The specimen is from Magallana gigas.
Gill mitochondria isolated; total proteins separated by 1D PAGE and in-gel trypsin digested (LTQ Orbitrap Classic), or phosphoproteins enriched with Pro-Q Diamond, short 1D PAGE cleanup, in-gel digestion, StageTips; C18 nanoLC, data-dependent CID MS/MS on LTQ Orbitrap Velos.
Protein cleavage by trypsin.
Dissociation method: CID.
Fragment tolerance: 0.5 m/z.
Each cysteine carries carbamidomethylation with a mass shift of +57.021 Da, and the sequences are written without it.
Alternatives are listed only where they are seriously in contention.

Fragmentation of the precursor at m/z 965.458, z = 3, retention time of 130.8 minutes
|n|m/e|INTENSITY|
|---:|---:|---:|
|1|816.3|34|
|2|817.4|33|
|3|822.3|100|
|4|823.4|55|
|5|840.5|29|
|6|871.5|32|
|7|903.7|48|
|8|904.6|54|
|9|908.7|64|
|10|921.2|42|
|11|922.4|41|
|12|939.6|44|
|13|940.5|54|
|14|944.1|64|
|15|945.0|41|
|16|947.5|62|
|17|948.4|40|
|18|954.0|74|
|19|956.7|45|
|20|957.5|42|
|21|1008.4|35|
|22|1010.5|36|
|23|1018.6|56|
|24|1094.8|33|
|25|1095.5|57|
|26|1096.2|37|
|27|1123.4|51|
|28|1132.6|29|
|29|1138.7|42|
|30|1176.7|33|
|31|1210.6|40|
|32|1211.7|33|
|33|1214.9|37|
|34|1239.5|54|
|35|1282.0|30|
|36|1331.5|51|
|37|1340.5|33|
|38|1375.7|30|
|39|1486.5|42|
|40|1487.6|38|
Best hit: VKNEMLTSLQTYFTDDSVDTGSEVSK (90%)
Modified residues: none
Molecular formula: C123H196N30O48S
Monoisotopic mass: 2893.3539 Da
Explained intensity: 28%
Bonds covered: 7 of 25
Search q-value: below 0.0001
Taxon: Magallana gigas
Precursor neutral mass: 2893.352 Da
Peak annotations: 816.3 -> b7, 822.3 -> y8, 823.4 -> y8 M+1, 944.1 -> b16(2+), 1008.4 -> y10, 1123.4 -> y11, 1282.0 -> b23(2+), 1331.5 -> b24(2+), 1486.5 -> y14, 1487.6 -> y14 M+1